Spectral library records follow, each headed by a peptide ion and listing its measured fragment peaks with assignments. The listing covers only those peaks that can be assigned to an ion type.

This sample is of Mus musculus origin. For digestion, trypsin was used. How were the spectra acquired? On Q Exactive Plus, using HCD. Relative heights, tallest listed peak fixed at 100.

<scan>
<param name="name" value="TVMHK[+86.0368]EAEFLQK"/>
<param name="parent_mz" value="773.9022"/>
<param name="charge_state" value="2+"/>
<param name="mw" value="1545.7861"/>
<mzs>101.071 102.055 104.053 110.072 120.081 129.103 130.086 147.113 173.129 201.124 241.114 242.152 257.162 258.144 269.106 275.172 344.185 348.158 352.199 388.255 415.220 441.229 463.233 469.222 481.241 483.237 535.326 544.263 599.817 608.323 655.362 665.343 673.842 683.358 735.413 812.391 864.456 883.438 984.481 994.472 1012.478 1078.579 1131.554 1141.546 1159.550 1215.633 1272.634 1346.680</mzs>
<intensities>21 8 8 76 51 64 29 46 83 48 16 14 43 67 32 34 10 13 21 22 10 20 9 30 9 19 20 11 10 31 14 10 9 41 18 51 23 37 9 8 100 36 13 9 44 20 11 13</intensities>
<ion>"imm. Q" "imm. E" "imm. M" "imm. H" "imm. F" "y1-H2O" "y1-NH3" "y1" "a2" "b2" "int. MH-CO" "int. LQ" "y2-H2O" "y2-NH3" "int. MH" "y2" "int. K[+86.0368]E" "int. AEF" "int. HK[+86.0368]" "y3" "int. K[+86.0368]EA" "a4" "int. HK[+86.0368]E-H2O" "b4" "int. HK[+86.0368]E" "int. MHK[+86.0368]" "y4" "int. K[+86.0368]EAE" "y9-NH3++" "y9++" "a5" "b5-H2O" "y10++" "b5" "y6" "b6" "y7" "b7" "a8" "b8-H2O" "b8" "y8" "a9" "b9-H2O" "b9" "y9" "b10" "y10"</ion>
</scan>
ID confidence: 0.90

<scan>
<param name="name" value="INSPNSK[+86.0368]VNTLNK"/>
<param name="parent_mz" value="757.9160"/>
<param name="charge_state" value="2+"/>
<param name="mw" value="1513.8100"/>
<mzs>129.102 130.086 147.113 157.097 184.108 185.092 200.140 202.082 211.107 212.104 216.098 228.135 244.130 261.156 281.126 297.155 298.141 299.136 315.167 374.240 416.216 475.290 513.269 572.307 589.333 592.325 600.831 612.337 635.345 644.355 671.364 688.403 810.399 827.426 902.525 989.565 1103.600 1182.651 1183.649 1200.665 1287.702</mzs>
<intensities>43 12 27 22 10 10 14 32 32 24 12 100 23 81 18 9 11 23 36 25 14 28 22 17 72 30 55 14 12 12 9 61 9 10 26 49 46 14 20 58 26</intensities>
<ion>"y1-H2O" "y1-NH3" "y1" "int. SP-CO" "int. PN-CO" "int. SP" "a2" "int. NS" "b2-NH3" "int. PN" "int. NT" "b2" "y2-NH3" "y2" "int. NSP-H2O" "b3-H2O" "b3-NH3" "int. NSP" "b3" "y3" "int. NSK[+86.0368]" "y4" "int. PNSK[+86.0368]" "y5-NH3" "y5" "y10-NH3++" "y10++" "int. PNSK[+86.0368]V" "y11-H2O++" "y11++" "y6-NH3" "y6" "b7-NH3" "b7" "y7" "y8" "y9" "y10-H2O" "y10-NH3" "y10" "y11"</ion>
</scan>
ID confidence: 0.90

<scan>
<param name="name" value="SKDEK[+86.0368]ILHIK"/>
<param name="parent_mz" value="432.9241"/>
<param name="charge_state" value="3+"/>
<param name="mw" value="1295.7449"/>
<mzs>110.072 129.103 130.087 147.113 198.124 199.108 199.132 216.135 242.187 260.198 313.151 331.162 364.235 397.257 441.199 442.195 459.211 460.207 477.319 510.341 656.327 674.336 787.422 837.559</mzs>
<intensities>44 100 18 24 4 4 5 12 3 18 6 10 37 24 9 6 17 9 3 26 5 8 4 4</intensities>
<ion>"imm. H" "y1-H2O" "y1-NH3" "y1" "b2-H2O" "b2-NH3" "y3++" "b2" "y2-H2O" "y2" "b3-H2O" "b3" "int. ILH" "y3" "int. DEK[+86.0368]-H2O" "b4-H2O" "int. DEK[+86.0368]" "b4" "int. ILHI" "y4" "b5-H2O" "b5" "b6" "y6"</ion>
</scan>
ID confidence: 0.90